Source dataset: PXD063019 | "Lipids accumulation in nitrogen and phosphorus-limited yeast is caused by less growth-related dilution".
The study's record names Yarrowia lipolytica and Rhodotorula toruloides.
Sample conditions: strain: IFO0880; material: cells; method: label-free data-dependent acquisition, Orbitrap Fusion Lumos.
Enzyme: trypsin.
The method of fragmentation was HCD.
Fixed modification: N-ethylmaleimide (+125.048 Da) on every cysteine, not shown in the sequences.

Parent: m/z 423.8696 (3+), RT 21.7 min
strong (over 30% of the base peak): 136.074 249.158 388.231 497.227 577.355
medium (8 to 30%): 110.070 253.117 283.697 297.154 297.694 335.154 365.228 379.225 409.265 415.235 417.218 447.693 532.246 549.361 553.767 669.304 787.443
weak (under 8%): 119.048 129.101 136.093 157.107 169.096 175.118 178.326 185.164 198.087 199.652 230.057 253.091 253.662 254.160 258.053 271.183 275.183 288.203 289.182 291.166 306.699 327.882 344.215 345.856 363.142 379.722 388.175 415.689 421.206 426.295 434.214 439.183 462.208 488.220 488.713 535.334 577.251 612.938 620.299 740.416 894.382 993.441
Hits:
- YIVN(-nh3)GAHDQNR 0.70
- another sequence or form 0.30
Matched peaks: 110.070 immonium H, 136.074 immonium Y, 157.107 y1-H2O+, 175.118 y1+, 249.158 a2+, 253.091 int HD, 335.154 y5++, 363.142 int N(-nh3)GAH, 417.218 y3+, 439.183 y8-NH3++, 447.693 y8++, 488.220 y9-H2O++, 488.713 y9-NH3++, 497.227 y9++, 532.246 y4+, 553.767 y10++, 669.304 y5+, 894.382 y8+, 993.441 y9+